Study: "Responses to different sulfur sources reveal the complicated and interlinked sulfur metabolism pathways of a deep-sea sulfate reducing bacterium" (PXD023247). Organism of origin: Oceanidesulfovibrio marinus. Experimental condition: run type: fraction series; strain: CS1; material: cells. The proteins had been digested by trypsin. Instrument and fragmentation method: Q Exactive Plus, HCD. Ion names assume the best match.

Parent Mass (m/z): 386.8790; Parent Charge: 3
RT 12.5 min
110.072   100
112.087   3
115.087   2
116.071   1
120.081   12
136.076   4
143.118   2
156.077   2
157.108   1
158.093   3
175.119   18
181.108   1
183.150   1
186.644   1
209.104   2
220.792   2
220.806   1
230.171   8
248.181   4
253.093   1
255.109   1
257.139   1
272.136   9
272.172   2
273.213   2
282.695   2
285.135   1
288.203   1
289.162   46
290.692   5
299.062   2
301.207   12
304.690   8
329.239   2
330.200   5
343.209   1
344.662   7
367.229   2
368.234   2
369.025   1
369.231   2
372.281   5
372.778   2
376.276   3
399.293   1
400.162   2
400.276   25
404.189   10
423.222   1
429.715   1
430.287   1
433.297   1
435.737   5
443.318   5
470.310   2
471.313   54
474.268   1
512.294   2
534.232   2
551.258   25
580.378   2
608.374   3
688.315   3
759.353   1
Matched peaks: imm(H) 110.072; b3 471.313; y2 289.162; y4 551.258; b2 400.276; y1 175.119; imm(F) 120.081; b1 301.207; y3 404.189; y2-17 272.136; intact tag 230.171; b4(2+) 304.690; y5(2+) 344.662; a3 443.318; b6(2+) 435.737; a2 372.281; y5 688.315; b4 608.374; y1-17 158.093; imm(R-17) 112.087; a1 273.213; a4 580.378; y4-17 534.232; int(HFN[+0.9840]) 400.162; int(AH) 209.104; int(HF) 285.135; int(AH-28) 181.108; y7(2+) 429.715; y1-18 157.108; y6 759.353; int(HF-28) 257.139
Match: [+229.1629]-AVAHFN[+0.9840]NR (prob. 0.99)
Chemical formula: C48[13C]4H80N15[15N]O14
Error: +0.6 ppm
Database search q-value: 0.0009
From protein: DUF309 domain-containing protein (DQK91_07330, A0A6P1ZM24)
Residues: 19-26
Observed mass: 1157.615 Da
Order not shown by the fragments: none